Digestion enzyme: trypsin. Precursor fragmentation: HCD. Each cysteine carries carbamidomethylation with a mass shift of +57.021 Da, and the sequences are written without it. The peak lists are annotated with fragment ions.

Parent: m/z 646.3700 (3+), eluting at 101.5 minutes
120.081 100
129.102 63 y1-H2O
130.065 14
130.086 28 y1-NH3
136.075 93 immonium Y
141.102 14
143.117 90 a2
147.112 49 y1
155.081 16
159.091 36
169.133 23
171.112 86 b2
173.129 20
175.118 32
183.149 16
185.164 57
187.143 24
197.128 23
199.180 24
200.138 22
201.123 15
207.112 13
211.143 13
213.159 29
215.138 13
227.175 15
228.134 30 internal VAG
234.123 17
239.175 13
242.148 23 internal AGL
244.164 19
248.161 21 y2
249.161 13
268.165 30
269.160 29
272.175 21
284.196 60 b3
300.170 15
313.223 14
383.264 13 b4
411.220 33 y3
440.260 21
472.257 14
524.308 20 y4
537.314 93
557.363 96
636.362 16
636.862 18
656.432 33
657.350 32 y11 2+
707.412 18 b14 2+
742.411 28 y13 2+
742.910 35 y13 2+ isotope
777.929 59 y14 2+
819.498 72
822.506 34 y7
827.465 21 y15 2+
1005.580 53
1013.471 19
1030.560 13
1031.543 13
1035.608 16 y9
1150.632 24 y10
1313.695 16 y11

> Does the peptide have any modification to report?
No modification to report.

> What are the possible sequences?
AVLVAGLYDNVGKIIYTK [99%]